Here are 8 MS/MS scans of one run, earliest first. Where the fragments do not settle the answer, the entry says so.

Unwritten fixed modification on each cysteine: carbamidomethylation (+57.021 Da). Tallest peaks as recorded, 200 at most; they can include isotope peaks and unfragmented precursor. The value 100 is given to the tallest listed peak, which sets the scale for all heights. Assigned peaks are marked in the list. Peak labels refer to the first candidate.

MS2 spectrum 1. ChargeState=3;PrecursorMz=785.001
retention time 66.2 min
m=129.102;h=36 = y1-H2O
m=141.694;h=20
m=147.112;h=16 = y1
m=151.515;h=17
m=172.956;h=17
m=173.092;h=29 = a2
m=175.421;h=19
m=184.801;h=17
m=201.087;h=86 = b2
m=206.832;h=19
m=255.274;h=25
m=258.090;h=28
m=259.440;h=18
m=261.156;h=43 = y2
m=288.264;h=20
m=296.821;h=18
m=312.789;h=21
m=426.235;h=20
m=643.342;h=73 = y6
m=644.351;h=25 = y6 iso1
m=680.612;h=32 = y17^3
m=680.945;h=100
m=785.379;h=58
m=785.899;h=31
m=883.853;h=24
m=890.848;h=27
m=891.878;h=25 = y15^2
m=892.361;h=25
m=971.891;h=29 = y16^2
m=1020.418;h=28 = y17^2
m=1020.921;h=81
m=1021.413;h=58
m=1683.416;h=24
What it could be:
1. AEIPCEDEQEQEHN(deam)GPLDNK: probable, 85%

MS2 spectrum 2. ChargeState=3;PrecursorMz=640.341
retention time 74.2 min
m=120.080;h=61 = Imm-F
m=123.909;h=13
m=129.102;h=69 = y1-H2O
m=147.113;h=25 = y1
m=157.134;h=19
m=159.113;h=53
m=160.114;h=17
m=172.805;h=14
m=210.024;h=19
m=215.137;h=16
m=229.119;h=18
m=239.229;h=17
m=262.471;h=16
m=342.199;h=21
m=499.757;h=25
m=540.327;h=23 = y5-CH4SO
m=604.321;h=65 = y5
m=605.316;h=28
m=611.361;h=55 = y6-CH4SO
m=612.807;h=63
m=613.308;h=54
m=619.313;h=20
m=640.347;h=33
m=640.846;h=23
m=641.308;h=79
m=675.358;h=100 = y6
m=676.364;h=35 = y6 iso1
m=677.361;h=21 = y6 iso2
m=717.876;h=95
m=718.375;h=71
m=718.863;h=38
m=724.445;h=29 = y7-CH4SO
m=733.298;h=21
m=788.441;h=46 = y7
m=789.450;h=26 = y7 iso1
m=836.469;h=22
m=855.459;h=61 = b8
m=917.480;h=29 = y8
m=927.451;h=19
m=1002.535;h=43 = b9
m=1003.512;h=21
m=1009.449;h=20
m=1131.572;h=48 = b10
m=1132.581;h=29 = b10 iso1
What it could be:
1. KALEQLN(deam)GFELAGRPM(ox)K: favoured, 65%
2. KALEQ(deam)LNGFELAGRPM(ox)K: outside chance, 5%
Same sequence; the site is what is uncertain.

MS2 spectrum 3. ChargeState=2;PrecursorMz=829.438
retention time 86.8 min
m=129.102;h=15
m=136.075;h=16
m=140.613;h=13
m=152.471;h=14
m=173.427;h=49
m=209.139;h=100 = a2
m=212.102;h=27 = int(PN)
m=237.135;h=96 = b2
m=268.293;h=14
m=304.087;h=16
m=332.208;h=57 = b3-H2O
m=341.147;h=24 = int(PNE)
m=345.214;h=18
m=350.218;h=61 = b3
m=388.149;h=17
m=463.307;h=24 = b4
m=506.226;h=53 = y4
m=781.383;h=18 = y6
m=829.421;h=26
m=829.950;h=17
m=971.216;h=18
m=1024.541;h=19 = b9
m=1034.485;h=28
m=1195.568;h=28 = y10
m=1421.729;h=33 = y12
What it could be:
1. HVILGTQQFKPNEF: probable, 90%

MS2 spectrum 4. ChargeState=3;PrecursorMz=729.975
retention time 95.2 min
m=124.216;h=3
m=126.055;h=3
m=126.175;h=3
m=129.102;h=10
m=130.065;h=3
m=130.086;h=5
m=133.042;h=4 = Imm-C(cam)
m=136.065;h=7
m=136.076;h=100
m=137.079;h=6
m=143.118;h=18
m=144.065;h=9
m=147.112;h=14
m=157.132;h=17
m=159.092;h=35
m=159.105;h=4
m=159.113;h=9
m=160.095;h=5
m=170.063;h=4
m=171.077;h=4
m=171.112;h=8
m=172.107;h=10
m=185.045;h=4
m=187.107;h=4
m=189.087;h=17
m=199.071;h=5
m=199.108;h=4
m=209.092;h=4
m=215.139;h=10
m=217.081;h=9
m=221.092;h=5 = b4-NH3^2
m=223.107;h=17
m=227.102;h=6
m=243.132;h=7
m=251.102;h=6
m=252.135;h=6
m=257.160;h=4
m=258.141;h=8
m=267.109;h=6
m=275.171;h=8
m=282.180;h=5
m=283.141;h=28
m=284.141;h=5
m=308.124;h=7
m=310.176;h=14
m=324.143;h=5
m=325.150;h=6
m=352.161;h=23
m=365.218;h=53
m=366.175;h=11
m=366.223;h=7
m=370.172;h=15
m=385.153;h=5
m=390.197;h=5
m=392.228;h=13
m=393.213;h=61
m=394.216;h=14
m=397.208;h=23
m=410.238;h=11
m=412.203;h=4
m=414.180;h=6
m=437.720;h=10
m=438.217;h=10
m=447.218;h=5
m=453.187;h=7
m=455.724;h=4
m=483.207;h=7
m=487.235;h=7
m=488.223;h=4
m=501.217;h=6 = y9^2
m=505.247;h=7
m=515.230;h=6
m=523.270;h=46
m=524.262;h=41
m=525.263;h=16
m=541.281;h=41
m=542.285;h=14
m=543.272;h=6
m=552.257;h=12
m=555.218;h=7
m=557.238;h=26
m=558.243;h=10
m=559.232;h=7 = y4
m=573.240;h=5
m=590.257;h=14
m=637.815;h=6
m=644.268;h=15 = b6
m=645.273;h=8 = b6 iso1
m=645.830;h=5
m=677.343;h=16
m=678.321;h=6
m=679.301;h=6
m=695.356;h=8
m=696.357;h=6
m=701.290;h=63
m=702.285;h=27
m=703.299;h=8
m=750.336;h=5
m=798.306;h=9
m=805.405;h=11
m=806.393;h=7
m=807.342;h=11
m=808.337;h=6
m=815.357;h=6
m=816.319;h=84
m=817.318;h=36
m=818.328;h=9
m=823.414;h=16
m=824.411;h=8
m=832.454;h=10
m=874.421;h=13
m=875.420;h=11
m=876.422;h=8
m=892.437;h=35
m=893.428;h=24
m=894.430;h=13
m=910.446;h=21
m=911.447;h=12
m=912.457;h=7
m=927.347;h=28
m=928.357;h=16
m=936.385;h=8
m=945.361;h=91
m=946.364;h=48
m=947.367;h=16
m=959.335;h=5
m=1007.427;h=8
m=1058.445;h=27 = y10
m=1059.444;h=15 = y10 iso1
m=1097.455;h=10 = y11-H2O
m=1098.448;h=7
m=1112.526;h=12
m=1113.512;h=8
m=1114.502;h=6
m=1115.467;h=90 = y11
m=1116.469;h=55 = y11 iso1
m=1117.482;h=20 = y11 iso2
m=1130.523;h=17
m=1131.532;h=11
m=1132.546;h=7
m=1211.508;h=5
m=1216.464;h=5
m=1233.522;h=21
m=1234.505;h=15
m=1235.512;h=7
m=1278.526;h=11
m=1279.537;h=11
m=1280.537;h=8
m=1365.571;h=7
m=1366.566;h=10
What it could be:
1. RDADADAGGGADGGDGRGGHSCR via the M+1 peak: uncertain, 50%

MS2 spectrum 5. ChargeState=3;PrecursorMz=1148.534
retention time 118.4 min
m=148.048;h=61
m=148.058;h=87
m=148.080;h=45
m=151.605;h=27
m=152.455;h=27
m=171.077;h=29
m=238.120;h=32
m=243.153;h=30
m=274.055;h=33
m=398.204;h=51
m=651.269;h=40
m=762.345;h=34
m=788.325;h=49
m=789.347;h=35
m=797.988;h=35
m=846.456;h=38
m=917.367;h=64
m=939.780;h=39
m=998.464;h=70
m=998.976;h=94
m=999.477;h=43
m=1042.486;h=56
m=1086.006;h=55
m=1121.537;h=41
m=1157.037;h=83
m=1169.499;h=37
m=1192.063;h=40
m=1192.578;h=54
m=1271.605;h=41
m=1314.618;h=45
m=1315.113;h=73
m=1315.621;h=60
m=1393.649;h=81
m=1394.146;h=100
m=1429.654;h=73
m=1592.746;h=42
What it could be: no peptide assigned

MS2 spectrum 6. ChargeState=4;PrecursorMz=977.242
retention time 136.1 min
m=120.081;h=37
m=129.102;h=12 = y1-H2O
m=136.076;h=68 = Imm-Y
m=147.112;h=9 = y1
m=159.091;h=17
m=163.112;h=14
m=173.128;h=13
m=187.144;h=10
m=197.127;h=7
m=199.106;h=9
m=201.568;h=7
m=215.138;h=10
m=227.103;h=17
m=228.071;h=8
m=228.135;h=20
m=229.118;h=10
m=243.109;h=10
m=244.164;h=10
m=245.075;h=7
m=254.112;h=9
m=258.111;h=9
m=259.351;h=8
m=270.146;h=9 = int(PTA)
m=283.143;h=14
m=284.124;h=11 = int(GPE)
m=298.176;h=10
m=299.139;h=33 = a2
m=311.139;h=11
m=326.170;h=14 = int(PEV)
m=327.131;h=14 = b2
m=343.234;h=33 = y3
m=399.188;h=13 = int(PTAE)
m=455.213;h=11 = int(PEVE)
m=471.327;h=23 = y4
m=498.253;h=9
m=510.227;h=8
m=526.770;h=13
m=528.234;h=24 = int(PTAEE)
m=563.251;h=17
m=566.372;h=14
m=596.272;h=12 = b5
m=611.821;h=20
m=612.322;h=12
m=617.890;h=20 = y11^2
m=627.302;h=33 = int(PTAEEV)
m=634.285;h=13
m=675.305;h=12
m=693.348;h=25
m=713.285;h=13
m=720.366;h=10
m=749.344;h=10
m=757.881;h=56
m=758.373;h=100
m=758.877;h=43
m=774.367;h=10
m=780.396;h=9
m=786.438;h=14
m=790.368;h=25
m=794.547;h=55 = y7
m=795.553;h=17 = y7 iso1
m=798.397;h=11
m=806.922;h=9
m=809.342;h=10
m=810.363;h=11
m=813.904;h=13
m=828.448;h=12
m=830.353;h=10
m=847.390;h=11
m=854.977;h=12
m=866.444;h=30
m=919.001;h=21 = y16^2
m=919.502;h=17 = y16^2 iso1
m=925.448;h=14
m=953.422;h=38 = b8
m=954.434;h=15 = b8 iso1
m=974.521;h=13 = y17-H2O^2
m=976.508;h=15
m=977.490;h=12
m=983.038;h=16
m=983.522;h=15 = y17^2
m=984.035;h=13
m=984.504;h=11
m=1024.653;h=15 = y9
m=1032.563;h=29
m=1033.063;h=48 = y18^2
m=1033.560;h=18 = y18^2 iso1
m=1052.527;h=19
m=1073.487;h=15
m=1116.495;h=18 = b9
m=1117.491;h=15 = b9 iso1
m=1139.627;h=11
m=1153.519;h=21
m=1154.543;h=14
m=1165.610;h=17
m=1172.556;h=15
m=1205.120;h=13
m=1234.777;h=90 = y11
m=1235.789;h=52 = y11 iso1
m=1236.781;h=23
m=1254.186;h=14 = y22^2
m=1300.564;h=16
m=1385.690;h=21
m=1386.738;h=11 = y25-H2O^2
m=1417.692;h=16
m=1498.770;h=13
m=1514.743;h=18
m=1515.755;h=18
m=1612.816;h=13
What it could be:
1. YYPTAEEVYGPEVETIVQ(deam)EEDTQPLTEPIIKPVK: uncertain, 50%
2. YYPTAEEVYGPEVETIVQEEDTQ(deam)PLTEPIIKPVK: outside chance, 20%
3. YYPTAEEVYGPEVETIVQEEDTQPLTEPIIKPVK via the M+1 peak: outside chance, 5%

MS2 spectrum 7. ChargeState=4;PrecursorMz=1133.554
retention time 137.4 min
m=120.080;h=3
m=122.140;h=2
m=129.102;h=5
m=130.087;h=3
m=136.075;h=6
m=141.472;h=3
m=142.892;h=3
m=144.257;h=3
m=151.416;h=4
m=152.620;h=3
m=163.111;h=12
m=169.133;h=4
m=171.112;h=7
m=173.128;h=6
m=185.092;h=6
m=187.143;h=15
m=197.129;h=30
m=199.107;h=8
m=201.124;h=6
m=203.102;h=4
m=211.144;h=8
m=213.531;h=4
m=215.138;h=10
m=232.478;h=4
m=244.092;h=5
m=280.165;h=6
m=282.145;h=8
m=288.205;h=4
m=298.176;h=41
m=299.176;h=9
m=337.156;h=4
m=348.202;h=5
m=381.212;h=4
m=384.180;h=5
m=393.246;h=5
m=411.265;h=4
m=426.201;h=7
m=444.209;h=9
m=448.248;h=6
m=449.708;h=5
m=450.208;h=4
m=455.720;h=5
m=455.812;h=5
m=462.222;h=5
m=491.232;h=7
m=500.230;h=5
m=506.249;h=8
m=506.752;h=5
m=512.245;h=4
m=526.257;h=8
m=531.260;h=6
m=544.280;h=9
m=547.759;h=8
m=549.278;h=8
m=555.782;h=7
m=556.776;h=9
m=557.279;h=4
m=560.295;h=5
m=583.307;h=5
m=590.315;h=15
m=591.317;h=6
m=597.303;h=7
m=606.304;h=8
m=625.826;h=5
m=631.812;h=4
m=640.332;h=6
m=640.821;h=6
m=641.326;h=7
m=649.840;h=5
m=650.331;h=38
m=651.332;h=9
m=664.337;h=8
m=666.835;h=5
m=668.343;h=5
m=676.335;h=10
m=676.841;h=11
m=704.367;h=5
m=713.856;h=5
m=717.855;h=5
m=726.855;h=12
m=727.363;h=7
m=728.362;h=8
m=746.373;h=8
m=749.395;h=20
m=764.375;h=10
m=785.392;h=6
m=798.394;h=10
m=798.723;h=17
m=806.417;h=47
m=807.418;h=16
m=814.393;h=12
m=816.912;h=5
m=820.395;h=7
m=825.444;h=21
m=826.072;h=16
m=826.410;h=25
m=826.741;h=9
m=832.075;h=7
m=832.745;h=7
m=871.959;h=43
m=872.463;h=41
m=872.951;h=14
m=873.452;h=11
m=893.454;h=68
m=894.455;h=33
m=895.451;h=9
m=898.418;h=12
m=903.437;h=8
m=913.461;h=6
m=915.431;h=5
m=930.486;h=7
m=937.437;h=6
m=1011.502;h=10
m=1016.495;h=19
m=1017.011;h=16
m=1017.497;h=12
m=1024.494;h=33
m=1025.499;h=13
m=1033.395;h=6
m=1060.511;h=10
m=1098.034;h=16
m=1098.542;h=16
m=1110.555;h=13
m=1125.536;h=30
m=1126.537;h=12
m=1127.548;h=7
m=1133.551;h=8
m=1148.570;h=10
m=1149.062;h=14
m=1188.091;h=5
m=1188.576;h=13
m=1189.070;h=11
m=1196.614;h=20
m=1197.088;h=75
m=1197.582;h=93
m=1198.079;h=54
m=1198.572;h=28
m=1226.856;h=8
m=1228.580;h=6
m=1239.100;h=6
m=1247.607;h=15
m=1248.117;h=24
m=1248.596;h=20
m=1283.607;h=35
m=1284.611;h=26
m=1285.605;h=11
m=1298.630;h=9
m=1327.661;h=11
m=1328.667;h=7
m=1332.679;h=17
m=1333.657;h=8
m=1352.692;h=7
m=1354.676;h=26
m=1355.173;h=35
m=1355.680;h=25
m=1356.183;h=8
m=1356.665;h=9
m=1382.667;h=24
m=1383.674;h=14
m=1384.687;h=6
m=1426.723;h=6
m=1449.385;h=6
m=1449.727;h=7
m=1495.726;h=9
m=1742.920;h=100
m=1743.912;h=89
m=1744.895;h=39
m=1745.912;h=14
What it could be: no confident match

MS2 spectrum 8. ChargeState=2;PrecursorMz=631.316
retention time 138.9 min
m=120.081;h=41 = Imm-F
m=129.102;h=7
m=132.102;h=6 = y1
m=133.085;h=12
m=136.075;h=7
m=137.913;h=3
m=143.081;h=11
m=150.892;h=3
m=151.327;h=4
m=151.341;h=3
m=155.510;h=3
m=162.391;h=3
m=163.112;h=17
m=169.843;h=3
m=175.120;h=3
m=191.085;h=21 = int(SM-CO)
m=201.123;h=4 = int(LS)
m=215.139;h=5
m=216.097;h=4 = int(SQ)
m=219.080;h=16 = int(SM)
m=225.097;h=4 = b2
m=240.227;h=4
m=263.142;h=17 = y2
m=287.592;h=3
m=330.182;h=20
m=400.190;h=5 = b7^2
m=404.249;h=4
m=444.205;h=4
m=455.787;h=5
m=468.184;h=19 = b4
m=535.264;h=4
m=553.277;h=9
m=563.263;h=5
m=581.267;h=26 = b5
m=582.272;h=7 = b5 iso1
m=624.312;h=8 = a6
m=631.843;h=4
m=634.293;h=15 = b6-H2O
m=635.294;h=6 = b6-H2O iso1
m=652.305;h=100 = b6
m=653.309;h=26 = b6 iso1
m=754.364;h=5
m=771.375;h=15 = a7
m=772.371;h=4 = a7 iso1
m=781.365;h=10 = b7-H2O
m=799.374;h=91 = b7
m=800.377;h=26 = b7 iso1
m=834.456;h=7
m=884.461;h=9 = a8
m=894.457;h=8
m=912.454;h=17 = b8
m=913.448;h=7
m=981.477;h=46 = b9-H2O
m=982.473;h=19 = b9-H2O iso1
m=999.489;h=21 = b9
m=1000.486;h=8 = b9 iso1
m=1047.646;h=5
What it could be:
1. HSQDLAFLSML: secure, 99%

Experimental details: The material is from Homo sapiens. Recorded for this sample: strain: HEK293T; material: cells; genotype: 3x-FLAG empty vector; treatment: anti-FLAG pull-down; extract: anti-FLAG immunoprecipitation. The protease used was trypsin. Recorded with HCD fragmentation (instrument: Orbitrap Fusion).